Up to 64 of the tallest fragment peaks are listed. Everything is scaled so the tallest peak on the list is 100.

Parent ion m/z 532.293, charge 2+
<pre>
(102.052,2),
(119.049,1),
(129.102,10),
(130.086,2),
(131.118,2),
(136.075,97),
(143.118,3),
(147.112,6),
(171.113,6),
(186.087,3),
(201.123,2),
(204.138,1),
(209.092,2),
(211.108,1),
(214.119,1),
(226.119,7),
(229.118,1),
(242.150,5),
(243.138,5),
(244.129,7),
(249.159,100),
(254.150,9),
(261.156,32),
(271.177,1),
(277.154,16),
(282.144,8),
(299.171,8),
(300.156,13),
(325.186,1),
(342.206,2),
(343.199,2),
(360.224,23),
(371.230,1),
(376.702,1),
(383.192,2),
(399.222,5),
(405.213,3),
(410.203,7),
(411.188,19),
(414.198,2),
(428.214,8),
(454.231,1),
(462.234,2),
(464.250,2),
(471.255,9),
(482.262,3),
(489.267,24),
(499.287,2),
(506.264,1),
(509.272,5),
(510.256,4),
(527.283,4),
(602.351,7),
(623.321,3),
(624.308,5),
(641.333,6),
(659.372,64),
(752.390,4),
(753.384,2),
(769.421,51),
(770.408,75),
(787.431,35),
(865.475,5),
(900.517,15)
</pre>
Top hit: YLQGIEVNK
Reliability: firm
Alternative assignments: -
Mods: none; Monoisotopic mass: 1062.5710 Da; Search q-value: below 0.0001; Observed mass: 1062.571 Da; Order not shown by the fragments: none
Labelled peaks: a2 (249.16) | Y immonium (136.08) | y7-NH3 (770.41) | y6 (659.37) | y7-H2O (769.42) | y7 (787.43) | y2 (261.16) | y4 (489.27) | y3 (360.22) | b2 (277.15) | y8 (900.52) | int GIE (300.16) | y1-H2O (129.10) | y4-H2O (471.26) | int GIE-H2O (282.14) | int LQG (299.17) | int QGIE (428.21) | y5 (602.35) | y2-NH3 (244.13) | y1 (147.11) | int GI (171.11) | int GIEV (399.22) | int LQ (242.15) | b3 (405.21) | int QG (186.09) | int GI-CO (143.12) | y1-NH3 (130.09) | b4 (462.23) | y3-NH3 (343.20) | int EV-CO (201.12) | int EV (229.12) | int VN (214.12) | int EV-H2O (211.11)

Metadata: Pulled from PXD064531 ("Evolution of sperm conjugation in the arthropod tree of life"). Sample details: organism: Cuerna striata; material: spermatostyles (pooled from several males); extract: SDS-PAGE gel slice, in-gel tryptic digest; fraction: gel slice 2. Proteins were proteolysed with trypsin. Acquired on Orbitrap Fusion Lumos.